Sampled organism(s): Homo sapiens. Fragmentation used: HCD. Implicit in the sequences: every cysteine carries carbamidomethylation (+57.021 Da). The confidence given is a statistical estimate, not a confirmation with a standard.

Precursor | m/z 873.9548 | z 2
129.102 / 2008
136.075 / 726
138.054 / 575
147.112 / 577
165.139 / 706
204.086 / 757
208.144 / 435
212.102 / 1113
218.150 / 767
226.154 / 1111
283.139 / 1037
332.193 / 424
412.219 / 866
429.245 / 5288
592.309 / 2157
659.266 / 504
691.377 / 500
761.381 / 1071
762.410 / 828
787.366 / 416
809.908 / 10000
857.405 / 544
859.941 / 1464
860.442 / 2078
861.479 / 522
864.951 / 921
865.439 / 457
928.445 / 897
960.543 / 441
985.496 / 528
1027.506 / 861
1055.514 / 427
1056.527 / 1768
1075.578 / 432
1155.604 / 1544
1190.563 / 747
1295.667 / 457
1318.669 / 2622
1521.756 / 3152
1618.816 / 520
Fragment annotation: 809.908: y(15)++, 429.245: y(4)+, 1521.756: y(14)+, 1318.669: b(12)+, 592.309: y(5)+, 129.102: y(1)-H2O+, 1056.527: b(10)+, 1155.604: b(11)+, 212.102: int. PN, 226.154: b(2)+, 761.381: y(14)++, 283.139: int. PNA, 864.951: precursor-H2O++, 412.219: y(4)-NH3+, 762.410: y(7)+, 218.150: y(2)+, 136.075: imm(Y), 147.112: y(1)+, 985.496: b(9)+, 861.479: y(8)+, 1618.816: y(15)+, 659.266: int. PPEGYD, 691.377: y(6)+, 865.439: precursor-NH3++, 1295.667: y(12)+, 960.543: y(9)+, 208.144: b(2)-H2O+, 1075.578: y(10)+, 332.193: y(3)+, 787.366: b(7)+
Candidate peptides: {"KPPEGYDVVAVYPNAK": "99%"}
Elemental formula: C81H123N19O24 | Theoretical neutral mass: 1745.8988 Da | Protein match: PDZ and LIM domain protein 4 (PDLIM4, P50479) | Protein positions: 311-326 | Taxon: Homo sapiens | Order not shown by the fragments: P3-E4, G5-Y6